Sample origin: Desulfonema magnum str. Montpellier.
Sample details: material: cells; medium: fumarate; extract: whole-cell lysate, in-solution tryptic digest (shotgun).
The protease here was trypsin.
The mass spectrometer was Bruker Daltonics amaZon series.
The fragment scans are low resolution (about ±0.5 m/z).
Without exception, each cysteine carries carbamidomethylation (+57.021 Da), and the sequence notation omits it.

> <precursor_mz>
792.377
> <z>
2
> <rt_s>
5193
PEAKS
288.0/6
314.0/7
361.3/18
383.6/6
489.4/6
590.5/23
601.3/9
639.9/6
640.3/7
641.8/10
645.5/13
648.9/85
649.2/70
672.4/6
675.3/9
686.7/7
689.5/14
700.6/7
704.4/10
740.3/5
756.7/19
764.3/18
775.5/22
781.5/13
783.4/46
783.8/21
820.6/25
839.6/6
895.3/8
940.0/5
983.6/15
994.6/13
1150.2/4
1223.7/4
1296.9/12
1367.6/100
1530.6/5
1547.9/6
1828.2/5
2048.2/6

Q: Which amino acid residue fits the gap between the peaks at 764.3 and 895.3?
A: A gap of 131.0 fits methionine (M), residue mass 131.0.

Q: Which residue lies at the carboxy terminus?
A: K, lysine.

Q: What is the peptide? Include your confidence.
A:
1. SEAPTDYMVTQTIK	99%

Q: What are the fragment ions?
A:
  288.0 b3
  361.3 y3
  489.4 y4
  590.5 y5
  601.3 b6
  639.9 y11-H2O++
  648.9 y11++
  672.4 y6-NH3
  675.3 y12-H2O++
  689.5 y6
  764.3 b7
  783.4 precursor-H2O++
  820.6 y7
  895.3 b8
  983.6 y8
  994.6 b9
  1223.7 b11
  1296.9 y11
  1367.6 y12

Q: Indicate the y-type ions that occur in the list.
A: y3, y4, y5, y6, y7, y8, y11 and y12.